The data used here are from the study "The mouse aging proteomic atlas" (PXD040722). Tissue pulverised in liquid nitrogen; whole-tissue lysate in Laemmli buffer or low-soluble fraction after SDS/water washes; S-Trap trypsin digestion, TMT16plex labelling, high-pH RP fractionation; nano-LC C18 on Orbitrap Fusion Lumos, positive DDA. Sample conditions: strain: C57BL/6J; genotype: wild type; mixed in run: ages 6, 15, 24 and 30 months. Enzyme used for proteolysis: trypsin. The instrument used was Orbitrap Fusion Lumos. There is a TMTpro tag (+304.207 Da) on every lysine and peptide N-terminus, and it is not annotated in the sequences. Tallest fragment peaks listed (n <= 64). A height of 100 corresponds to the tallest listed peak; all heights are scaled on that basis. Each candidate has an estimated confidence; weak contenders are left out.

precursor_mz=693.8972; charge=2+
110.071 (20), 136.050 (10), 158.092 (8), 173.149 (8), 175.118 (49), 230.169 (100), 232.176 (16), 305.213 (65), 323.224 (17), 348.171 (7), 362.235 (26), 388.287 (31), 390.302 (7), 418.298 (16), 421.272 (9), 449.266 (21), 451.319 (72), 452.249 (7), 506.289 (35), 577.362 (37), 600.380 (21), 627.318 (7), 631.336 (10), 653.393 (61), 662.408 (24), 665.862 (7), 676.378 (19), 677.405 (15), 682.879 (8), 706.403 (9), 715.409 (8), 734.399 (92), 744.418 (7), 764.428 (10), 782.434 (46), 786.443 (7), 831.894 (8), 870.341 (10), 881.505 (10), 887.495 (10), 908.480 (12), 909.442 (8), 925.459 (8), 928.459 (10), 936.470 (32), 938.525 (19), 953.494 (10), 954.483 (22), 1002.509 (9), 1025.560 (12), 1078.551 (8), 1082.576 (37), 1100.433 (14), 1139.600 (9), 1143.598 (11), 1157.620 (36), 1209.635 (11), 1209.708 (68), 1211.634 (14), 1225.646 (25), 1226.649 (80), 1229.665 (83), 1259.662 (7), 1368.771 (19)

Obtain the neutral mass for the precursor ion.
Applying (m/z − 1.00728) × 2 yields 1385.780 Da.

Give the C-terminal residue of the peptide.
K (lysine).

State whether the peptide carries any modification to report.
Yes. Mods: oxidation on W6.

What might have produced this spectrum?
GSGVEW[+15.9949]K 0.90

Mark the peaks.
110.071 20 none
136.050 10 none
158.092 8 none
173.149 8 none
175.118 49 none
230.169 100 none
232.176 16 none
305.213 65 cleaved tag
323.224 17 none
348.171 7 none
362.235 26 b1
388.287 31 none
390.302 7 none
418.298 16 none
421.272 9 a2
449.266 21 b2
451.319 72 y1
452.249 7 none
506.289 35 b3
577.362 37 none
600.380 21 none
627.318 7 none
631.336 10 none
653.393 61 y2
662.408 24 none
665.862 7 none
676.378 19 none
677.405 15 none
682.879 8 none
706.403 9 a5
715.409 8 none
734.399 92 b5
744.418 7 none
764.428 10 y3-H2O
782.434 46 y3
786.443 7 none
831.894 8 none
870.341 10 none
881.505 10 y4
887.495 10 none
908.480 12 a6
909.442 8 none
925.459 8 none
928.459 10 none
936.470 32 b6
938.525 19 y5
953.494 10 none
954.483 22 none
1002.509 9 none
1025.560 12 y6
1078.551 8 none
1082.576 37 none
1100.433 14 none
1139.600 9 none
1143.598 11 none
1157.620 36 none
1209.635 11 none
1209.708 68 none
1211.634 14 none
1225.646 25 none
1226.649 80 none
1229.665 83 none
1259.662 7 none
1368.771 19 none

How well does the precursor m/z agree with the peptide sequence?
The calculated value is m/z 693.8973, and the resulting error is -0.1 ppm.

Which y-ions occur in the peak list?
y1, y2, y3, y4, y5 and y6.

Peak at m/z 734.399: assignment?
m/z: 734.399 | Ion: b5 | Description: the first 5 residues (GSGVE), charge 1+